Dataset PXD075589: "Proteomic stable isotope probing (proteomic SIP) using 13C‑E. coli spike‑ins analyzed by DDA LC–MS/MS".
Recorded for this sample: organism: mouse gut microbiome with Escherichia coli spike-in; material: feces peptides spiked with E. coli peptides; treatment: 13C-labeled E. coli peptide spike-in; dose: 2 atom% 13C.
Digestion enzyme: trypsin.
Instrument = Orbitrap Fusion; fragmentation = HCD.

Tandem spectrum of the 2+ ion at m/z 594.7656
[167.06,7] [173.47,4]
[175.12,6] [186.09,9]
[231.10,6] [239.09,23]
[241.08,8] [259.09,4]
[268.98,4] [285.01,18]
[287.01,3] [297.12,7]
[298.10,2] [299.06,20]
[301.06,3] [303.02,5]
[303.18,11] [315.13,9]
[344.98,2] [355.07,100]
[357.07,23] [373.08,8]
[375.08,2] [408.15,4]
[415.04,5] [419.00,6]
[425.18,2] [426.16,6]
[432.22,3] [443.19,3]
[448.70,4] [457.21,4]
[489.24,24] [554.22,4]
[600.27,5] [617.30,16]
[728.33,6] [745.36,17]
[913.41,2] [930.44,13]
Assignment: EEGQQQGEQR
Probability correct: 99%
Chemical formula: C45H73N17O21
Mass error: -0.0 ppm
Share of listed intensity explained: 38%
Observed mass: 1187.517 Da
Order not fixed by the main ion series: G3-Q4
Peak labels: 175.12 y1 +R; 303.18 y2 +Q; 432.22 y3 +E; 489.24 y4 +G; 617.30 y5 +Q; 745.36 y6 +Q; 930.44 y8 +GQ; 259.09 b2 +EE; 600.27 y5-NH3; 728.33 y6-NH3; 913.41 y8-NH3; 457.21 y8-NH3^2; 241.08 b2-H2O; 298.10 b3-H2O; 426.16 b4-H2O; 554.22 b5-H2O; 231.10 a2; 297.12 EGQ-H2O internal; 315.13 EGQ internal; 443.19 EGQQ internal